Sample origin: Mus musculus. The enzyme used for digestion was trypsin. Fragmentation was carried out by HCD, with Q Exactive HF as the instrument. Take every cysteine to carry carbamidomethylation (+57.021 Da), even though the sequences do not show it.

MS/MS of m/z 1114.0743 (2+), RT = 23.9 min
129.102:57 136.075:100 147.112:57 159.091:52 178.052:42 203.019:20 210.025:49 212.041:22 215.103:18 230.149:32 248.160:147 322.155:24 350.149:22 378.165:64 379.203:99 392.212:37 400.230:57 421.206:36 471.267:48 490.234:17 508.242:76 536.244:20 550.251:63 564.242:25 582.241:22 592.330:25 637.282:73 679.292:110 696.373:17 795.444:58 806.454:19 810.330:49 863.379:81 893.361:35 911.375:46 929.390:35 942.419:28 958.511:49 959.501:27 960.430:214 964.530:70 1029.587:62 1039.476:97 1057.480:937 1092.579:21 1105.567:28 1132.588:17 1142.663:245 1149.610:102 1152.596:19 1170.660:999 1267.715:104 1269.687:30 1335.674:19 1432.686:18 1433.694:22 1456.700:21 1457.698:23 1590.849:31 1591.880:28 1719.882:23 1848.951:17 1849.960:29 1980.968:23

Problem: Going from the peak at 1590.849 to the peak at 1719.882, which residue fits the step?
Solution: Between the peaks lies a gap of 129.033, matching glutamate (E), for which the residue mass is 129.043.

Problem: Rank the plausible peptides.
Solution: {"GSVRAPQVYVLPPPEEEMTK": "high, 99%"}

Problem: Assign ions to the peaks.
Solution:
147.112	y1 +K
248.160	y2 +T
379.203	y3 +M
508.242	y4 +E
637.282	y5 +E
863.379	y7 +PE
960.430	y8 +P
1057.480	y9 +P
1432.686	y12 +YVL
400.230	b4
471.267	b5 +A
696.373	b7 +PQ
795.444	b8 +V
958.511	b9 +Y
1170.660	b11 +VL
1267.715	b12 +P
1590.849	b15 +PPE
1719.882	b16 +E
1848.951	b17 +E
129.102	y1-H2O
230.149	y2-H2O
490.234	y4-H2O
942.419	y8-H2O
1039.476	y9-H2O
1142.663	a11
1105.567	parent-NH3++
421.206	internal-PPPE
550.251	internal-PPPEE
582.241	internal-PPEEE
679.292	internal-PPPEEE
136.075	imm. Y
1433.694	y12 iso1
1849.960	b17 iso1

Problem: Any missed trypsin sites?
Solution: After R4; 1 in total.